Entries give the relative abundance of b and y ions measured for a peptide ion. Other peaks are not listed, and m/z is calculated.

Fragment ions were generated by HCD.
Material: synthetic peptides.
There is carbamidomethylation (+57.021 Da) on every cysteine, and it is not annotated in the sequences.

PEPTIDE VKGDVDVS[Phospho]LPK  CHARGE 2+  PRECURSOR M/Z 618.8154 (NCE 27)
147.113 8 y1
228.171 93 b2
244.166 77 y2
285.192 6 b3
357.250 13 y3
400.219 24 b4
499.287 13 b5
569.281 45 y10++
614.314 27 b6
713.383 10 b7
738.343 17 y6
837.412 10 y7
952.439 7 y8
1009.460 100 y9

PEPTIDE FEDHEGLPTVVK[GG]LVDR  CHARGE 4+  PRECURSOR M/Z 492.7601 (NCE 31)
175.119 30 y1
251.653 2 y4++
277.118 6 b2
290.146 26 y2
329.627 3 b5++
358.138 5 b6++
372.722 22 y5++
380.896 4 y9+++
389.214 65 y3
414.680 4 b7++
422.256 23 y6++
463.206 10 b8++
471.790 5 y7++
502.298 100 y4
513.730 11 b9++
529.204 5 b4
564.641 3 y14+++
570.840 31 y9++
658.247 6 b5
715.268 34 b6
744.436 58 y5
828.352 64 b7
843.505 29 y6
942.573 11 y7
1026.453 13 b9
1043.621 6 y8
1125.521 5 b10

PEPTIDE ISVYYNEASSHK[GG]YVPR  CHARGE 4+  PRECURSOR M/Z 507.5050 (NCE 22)
175.119 1 y1
201.123 25 b2
272.172 7 y2
300.192 5 b3
363.193 3 y8+++
386.872 6 y9+++
388.724 2 y5++
429.886 2 y10+++
457.254 5 y6++
463.255 17 b4
467.901 5 y11+++
500.770 10 y7++
522.255 8 y12+++
534.303 5 y4
544.286 88 y8++
576.609 32 y13+++
579.804 100 y9++
609.632 46 y14+++
626.318 7 b5
638.643 39 y15+++
644.326 44 y10++
701.347 31 y11++
740.361 8 b6
776.441 2 y5
782.879 35 y12++
864.410 44 y13++
869.404 9 b7

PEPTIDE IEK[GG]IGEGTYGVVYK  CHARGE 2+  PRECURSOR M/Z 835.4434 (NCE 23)
147.113 6 y1
243.134 4 b2
310.176 14 y2
409.245 16 y3
485.272 41 b3
565.334 6 y5
598.356 41 b4
714.380 59 y12++
728.398 6 y6
778.901 28 y13++
784.420 13 b6
829.445 7 y7
886.467 23 y8
1015.509 9 y9
1072.531 100 y10
1105.552 5 b9
1185.615 48 y11
1261.642 13 b11
1360.711 9 b12
1427.753 5 y12

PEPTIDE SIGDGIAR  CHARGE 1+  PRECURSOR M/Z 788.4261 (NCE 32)
175.119 27 y1
201.123 2 b2
246.156 3 y2
359.240 2 y3
373.172 2 b4
416.262 100 y4
430.193 6 b5
531.289 2 y5
543.277 3 b6

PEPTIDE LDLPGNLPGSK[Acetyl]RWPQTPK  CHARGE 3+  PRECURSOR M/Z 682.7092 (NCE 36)
147.113 16 y1
229.118 59 b2
244.166 68 y2
342.202 4 b3
345.213 16 y3
570.325 15 y5
613.836 4 y10++
662.362 100 y11++
718.904 15 y12++
756.404 5 y6
775.926 9 y13++
804.436 28 y14++
852.963 39 y15++
909.505 4 y16++
912.505 5 y7
950.507 2 b17++
1082.611 5 y8
1169.643 2 y9
1226.664 10 y10
1323.717 68 y11

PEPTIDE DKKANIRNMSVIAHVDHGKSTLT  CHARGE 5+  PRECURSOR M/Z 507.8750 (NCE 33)
120.066 100 y1
233.150 6 y2
244.129 16 b2
314.182 3 b8+++
357.862 5 b9+++
372.206 7 y7++
386.873 9 b10+++
389.204 2 y11+++
413.748 3 b7++
429.719 4 y8++
443.261 4 b4
470.770 10 b8++
479.254 12 y9++
481.270 6 b13+++
526.956 4 b14+++
536.290 22 b9++
547.783 19 y10++
557.304 12 b5
559.979 8 b15+++
579.806 61 b10++
583.302 24 y11++
598.321 31 b16+++
606.346 17 y6
629.340 67 b11++
639.844 14 y12++
644.007 3 b17+++
663.015 8 b18+++
685.882 17 b12++
705.713 11 b19+++
721.401 19 b13++
743.405 6 y7
858.432 10 y8
957.500 4 y9

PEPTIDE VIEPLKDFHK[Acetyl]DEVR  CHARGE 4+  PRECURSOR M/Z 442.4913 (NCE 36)
175.119 32 y1
213.160 10 b2
274.187 67 y2
344.685 3 y5++
403.230 41 y3
413.214 51 y6++
475.921 23 y11+++
486.749 37 y7++
518.257 61 y4
544.262 28 y8++
608.309 82 y9++
664.852 47 y10++
688.362 100 y5
713.378 39 y11++
825.421 45 y6
972.490 39 y7
1087.517 50 y8
1215.612 16 y9
1328.696 4 y10